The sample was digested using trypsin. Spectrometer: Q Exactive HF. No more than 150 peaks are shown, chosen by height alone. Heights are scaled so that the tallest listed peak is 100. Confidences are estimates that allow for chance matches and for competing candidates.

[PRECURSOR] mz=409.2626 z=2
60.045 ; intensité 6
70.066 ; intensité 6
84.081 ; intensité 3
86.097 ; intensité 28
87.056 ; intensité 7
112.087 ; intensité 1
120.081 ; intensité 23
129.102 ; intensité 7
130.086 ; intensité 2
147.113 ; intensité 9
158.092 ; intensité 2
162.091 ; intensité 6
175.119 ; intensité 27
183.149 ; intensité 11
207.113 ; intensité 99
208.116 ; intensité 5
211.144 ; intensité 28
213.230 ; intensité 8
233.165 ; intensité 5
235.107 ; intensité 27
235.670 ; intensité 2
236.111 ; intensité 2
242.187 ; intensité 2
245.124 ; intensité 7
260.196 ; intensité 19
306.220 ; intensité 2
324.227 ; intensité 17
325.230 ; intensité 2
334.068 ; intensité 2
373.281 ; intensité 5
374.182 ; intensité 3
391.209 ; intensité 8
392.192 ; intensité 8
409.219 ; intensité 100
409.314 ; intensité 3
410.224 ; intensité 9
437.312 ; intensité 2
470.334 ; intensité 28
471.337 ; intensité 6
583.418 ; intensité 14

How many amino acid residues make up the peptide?
Its length is 7 residues.

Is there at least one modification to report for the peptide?
No reportable modification.

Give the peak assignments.
147.11 y1 | 260.20 y2 | 373.28 y3 | 470.33 y4 | 235.67 y4(2+) | 583.42 y5 | 235.11 b2 | 129.10 y1-H2O | 130.09 y1-NH3 | 242.19 y2-H2O | 60.05 a1 | 207.11 a2 | 183.15 int. LP-CO | 211.14 int. LP | 324.23 int. LPL | 437.31 int. LPLL | 70.07 imm. P | 84.08 imm. K-NH3 | 86.10 imm. L/I | 120.08 imm. F | 208.12 a2 13C | 236.11 b2 13C | 325.23 int. LPL 13C | 471.34 y4 13C

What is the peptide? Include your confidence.
SFLPLLK
Chance of being right: 0.98
Could also be: none close

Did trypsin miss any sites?
None.

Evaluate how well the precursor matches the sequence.
The theoretical value, m/z 409.2627, yields a relative error of -0.3 ppm.